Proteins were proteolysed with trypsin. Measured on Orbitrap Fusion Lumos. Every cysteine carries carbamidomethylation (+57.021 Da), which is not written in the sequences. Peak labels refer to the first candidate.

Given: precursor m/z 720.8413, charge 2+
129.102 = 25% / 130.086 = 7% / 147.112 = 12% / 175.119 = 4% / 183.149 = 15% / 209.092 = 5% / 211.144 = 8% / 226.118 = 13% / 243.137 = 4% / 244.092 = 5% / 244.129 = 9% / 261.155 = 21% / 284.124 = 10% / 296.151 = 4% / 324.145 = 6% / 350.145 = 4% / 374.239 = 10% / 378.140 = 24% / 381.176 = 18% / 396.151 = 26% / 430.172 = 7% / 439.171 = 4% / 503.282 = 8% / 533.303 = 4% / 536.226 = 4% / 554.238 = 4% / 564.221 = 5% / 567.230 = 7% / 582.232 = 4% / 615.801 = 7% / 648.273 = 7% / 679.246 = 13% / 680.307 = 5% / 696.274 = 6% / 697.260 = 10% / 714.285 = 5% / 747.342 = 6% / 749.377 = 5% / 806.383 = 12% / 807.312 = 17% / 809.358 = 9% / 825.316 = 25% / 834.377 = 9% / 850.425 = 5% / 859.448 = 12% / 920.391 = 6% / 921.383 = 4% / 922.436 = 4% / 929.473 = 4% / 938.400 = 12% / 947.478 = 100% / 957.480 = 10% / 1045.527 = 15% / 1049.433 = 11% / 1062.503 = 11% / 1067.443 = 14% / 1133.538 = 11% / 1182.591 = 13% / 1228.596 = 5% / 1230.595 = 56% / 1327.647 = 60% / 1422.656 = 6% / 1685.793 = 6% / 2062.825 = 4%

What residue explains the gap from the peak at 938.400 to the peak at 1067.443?
Gap: 129.043 | Match: glutamate (E) | Residue mass: 129.043

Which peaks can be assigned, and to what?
[(147.11, "y1"), (261.16, "y2"), (374.24, "y3"), (503.28, "y4"), (859.45, "y7"), (1045.53, "y8"), (1182.59, "y9"), (396.15, "b3"), (582.23, "b4"), (697.26, "b5"), (825.32, "b6"), (938.40, "b7"), (1067.44, "b8"), (129.10, "y1-H2O"), (130.09, "y1-NH3"), (244.13, "y2-NH3"), (378.14, "b3-H2O"), (564.22, "b4-H2O"), (679.25, "b5-H2O"), (807.31, "b6-H2O"), (920.39, "b7-H2O"), (1049.43, "b8-H2O"), (554.24, "a4"), (430.17, "internal-WDQ"), (439.17, "internal-HWD"), (567.23, "internal-HWDQ")]

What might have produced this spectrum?
EEHWDQIELNK
Certainty: secure
Looks chimeric with: LPPADPTSEISGTR (2+, m/z 720.87): y1 175.12, b2 211.14, y5 533.30, y7 749.38, y8 850.43, y9 947.48, y10 1062.50, y11 1133.54, y12 1230.60, y13 1327.65